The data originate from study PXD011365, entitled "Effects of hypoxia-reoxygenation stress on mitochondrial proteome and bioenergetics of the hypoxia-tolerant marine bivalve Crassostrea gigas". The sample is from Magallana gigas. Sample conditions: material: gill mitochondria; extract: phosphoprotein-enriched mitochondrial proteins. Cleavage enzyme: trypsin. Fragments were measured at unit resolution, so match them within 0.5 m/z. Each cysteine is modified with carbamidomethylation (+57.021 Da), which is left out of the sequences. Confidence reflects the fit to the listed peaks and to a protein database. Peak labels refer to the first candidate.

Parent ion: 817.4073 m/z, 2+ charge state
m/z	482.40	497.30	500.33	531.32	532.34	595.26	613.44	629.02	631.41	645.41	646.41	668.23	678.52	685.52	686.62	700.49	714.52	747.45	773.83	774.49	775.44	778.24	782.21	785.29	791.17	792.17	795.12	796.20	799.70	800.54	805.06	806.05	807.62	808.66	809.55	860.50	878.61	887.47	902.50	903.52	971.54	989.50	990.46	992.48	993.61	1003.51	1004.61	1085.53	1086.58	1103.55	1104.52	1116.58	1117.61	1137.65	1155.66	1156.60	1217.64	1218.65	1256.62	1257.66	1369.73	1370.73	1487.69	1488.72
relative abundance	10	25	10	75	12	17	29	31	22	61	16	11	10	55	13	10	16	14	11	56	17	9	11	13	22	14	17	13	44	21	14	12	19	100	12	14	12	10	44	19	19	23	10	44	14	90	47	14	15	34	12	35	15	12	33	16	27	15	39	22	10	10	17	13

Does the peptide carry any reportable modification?
No, none to report.

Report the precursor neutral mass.
Computed: 1632.800 Da. Method: (m/z − 1.00728) × 2.

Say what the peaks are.
y4-NH3 (500.33); y10++ (629.02); y11++ (685.52); y6 (747.45); precursor-H2O++ (808.66); y7-H2O (860.50); y7 (878.61); b7 (887.47); y8 (992.48); y8 isotope (993.61); y9-H2O (1137.65); y9 (1155.66); y9 isotope (1156.60); y10 (1256.62); y10 isotope (1257.66); y11 (1369.73); y11 isotope (1370.73); b12 (1487.69); b12 isotope (1488.72)

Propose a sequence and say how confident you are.
TYITYNMTEELKK
Reliability: confident, 99%

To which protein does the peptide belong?
Mitochondrial carrier-like protein 2 (A0A8W8MVH8), residues 85 to 97; the same sequence is also encoded elsewhere (other genes: 1).

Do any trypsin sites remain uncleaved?
The sequence shows 1: after K12.

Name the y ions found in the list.
y6, y7, y8, y9, y10 and y11.

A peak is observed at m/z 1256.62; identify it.
At m/z 1256.62 the ion is y10, which denotes the last 10 residues (TYNMTEELKK), charge 1+.